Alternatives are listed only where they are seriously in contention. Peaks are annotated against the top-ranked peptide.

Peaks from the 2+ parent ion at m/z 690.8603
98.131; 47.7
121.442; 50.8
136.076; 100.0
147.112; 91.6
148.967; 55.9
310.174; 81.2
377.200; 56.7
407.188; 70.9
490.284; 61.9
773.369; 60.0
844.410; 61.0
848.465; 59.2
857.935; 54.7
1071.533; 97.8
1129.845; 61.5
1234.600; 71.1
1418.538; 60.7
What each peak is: 147.112 y1, 310.174 y2, 773.369 b7, 844.410 b8, 1071.533 b10, 1234.600 b11, 407.188 y3-NH3, 136.076 Imm-Y
Call: IASRSEEALNYK (probable)
Mods: none
Intensity explained: 55%
Cleavages seen: 4 of 11
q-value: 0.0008
Species: Bacillus atrophaeus
Residues whose order the peaks leave open: I1-E7, L9-N10

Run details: This one is from Bacillus atrophaeus ATCC 9372. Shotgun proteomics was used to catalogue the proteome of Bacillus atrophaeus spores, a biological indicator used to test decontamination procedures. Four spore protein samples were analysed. The sample: strain: ATCC 9372; material: spores; extract: SDS-PAGE single band, trypsin digest. Digest: trypsin. What were the spectra measured on? Q Exactive HF.